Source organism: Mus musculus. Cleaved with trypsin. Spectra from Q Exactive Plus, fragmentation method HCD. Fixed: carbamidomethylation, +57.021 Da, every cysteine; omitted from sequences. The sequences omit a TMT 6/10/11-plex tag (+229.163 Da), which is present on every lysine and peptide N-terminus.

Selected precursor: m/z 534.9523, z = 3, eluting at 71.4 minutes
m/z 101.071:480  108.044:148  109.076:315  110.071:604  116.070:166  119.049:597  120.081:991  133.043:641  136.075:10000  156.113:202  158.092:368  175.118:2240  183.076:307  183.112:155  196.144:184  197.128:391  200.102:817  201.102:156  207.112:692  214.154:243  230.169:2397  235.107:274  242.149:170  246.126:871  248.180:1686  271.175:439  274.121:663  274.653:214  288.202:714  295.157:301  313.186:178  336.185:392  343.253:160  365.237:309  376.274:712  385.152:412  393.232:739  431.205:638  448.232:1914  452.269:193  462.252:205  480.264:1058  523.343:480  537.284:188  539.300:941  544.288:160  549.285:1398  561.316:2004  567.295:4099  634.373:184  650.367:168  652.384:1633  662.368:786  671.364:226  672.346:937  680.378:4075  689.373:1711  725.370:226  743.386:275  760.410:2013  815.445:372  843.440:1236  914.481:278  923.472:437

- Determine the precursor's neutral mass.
  1601.835 Da, which is the difference m/z − 1.00728 multiplied by 3.

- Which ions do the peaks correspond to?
  175.118 [y_1+]; 288.202 [y_2+]; 448.232 [y_3+]; 561.316 [y_4+]; 689.373 [y_5+]; 760.410 [y_6+]; 923.472 [y_7+]; 393.232 [b_1+]; 480.264 [b_2+]; 567.295 [b_3+]; 680.378 [b_4+]; 843.440 [b_5+]; 914.481 [b_6+]; 158.092 [y_1-NH3+]; 271.175 [y_2-NH3+]; 431.205 [y_3-NH3+]; 544.288 [y_4-NH3+]; 672.346 [y_5-NH3+]; 743.386 [y_6-NH3+]; 462.252 [b_2-H2O+]; 549.285 [b_3-H2O+]; 662.368 [b_4-H2O+]; 365.237 [a_1+]; 452.269 [a_2+]; 539.300 [a_3+]; 652.384 [a_4+]; 815.445 [a_5+]; 200.102 [internal AQ]; 207.112 [internal YA-CO]; 214.154 [internal QL-CO]; 235.107 [internal YA]; 242.149 [internal QL]; 246.126 [internal LC-CO]; 274.121 [internal LC]; 313.186 [internal AQL]; 101.071 [immonium Q]; 133.043 [immonium C(cam)]; 136.075 [immonium Y]; 230.169 [whole tag]

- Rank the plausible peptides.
    YSSLYAQLCLR	confident, 99%

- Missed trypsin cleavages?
  None present.

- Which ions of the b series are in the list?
  b1, b2, b3, b4, b5 and b6.

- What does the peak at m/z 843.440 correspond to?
  The ion at m/z 843.440 is b_5+, corresponding to the first 5 residues (YSSLY), charge 1+.